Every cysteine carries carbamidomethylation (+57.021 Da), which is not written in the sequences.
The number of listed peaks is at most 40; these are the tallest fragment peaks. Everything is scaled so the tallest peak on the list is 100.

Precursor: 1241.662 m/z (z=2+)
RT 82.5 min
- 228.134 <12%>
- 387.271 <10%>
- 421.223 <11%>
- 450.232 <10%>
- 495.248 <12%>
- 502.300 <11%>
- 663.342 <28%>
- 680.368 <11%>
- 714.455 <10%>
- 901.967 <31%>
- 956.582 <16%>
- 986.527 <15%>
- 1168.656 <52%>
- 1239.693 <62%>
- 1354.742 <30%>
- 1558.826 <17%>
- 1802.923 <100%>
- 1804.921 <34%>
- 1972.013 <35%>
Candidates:
1. LNIGNPAPFGFDAPDEILVDVIR (very likely, 90%)
Modified residues: none
Theoretical neutral mass: 2481.2904 Da
Share of listed intensity explained: 79%
Cleavages seen: 10 of 22
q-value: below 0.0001
Observed mass: 2481.309 Da
Residues the ladder does not order: L1-N2, I3-A7, P8-F9, G10-F11, P14-D15, E16-I17, L18-V19, V21-R23
Ions assigned:
y3	387.271
y4	502.300
y6	714.455
y8	956.582
y10	1168.656
y11	1239.693
y12	1354.742
y14	1558.826
y16	1802.923
y16^2	901.967
b2	228.134
b7	680.368
b5-NH3	495.248
b7-NH3	663.342

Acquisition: Peptides were produced with trypsin as the protease. Mass spectrometer Q Exactive HF, fragmentation HCD.